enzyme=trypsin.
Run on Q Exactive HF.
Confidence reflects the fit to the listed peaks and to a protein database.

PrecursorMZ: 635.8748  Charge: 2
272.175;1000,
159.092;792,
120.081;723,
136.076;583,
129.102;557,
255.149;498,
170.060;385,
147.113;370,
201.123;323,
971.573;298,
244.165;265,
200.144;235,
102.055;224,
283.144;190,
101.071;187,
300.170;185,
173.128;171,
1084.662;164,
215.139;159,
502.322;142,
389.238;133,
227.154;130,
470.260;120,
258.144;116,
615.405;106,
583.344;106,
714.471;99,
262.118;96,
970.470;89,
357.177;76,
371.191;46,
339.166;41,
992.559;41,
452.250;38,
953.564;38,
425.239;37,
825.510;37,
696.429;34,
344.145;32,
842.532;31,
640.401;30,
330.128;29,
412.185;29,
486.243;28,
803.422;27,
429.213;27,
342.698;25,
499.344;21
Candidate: WLEQVLLLEK (confidence 0.99)
Modified residues: none
Chemical formula: C61H99N13O16
Calculated mass: 1269.7333 Da
Matched intensity: 53%
Backbone bonds with an ion: 8 of 9
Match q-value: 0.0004
Observed mass: 1269.735 Da
Peaks accounted for: 147.113 is y1; 389.238 is y3; 502.322 is y4; 615.405 is y5; 714.471 is y6; 842.532 is y7; 971.573 is y8; 1084.662 is y9; 300.170 is b2; 429.213 is b3; 129.102 is y1-H2O; 258.144 is y2-H2O; 825.510 is y7-NH3; 953.564 is y8-H2O; 272.175 is a2; 339.166 is int EQV-H2O; 357.177 is int EQV; 371.191 is int LEQ; 470.260 is int LEQV; 101.071 is imm(Q); 102.055 is imm(E); 159.092 is imm(W)